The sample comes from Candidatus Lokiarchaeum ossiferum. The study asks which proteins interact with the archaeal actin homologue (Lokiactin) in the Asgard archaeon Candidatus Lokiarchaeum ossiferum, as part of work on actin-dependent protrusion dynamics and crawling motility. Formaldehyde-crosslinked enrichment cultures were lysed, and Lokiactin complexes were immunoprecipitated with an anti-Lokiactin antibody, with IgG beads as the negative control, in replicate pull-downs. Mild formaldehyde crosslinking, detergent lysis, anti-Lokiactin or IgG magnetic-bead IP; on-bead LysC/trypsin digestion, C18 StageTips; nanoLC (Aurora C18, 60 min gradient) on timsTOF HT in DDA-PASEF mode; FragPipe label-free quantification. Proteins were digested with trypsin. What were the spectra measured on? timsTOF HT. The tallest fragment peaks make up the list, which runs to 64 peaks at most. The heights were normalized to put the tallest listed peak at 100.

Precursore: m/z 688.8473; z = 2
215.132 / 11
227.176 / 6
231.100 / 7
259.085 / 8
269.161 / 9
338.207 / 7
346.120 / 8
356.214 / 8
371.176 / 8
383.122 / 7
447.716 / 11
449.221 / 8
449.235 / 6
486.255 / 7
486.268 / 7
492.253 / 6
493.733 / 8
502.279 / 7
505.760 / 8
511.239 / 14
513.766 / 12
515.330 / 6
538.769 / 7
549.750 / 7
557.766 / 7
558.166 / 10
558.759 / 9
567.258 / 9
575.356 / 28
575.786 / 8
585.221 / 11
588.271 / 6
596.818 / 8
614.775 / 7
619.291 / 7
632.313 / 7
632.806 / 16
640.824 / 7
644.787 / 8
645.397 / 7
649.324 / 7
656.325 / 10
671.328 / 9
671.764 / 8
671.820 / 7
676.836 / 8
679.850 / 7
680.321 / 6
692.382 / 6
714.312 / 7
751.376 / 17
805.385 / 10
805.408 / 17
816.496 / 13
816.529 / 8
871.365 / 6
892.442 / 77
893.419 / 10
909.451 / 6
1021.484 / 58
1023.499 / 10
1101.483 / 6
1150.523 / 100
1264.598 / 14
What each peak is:
ion	m/z
y5	575.36
y7	805.41
y8	892.44
y9	1021.48
y9++	511.24
y10	1150.52
y11++	632.31
b2	227.18
b3	356.21
y10-NH3++	567.26
b3-H2O	338.21
b8-H2O	871.37
p-H2O++	679.85
Plausible peptides: {"ILEESDDSSLIR": "99%"}
Calculated monoisotopic mass: 1375.6831 Da; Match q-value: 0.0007; Protein: ubiquitinyl hydrolase 1 (NEF87_002850, A0ABY6HT25); Position in protein: 215-226; Species: Candidatus Lokiarchaeum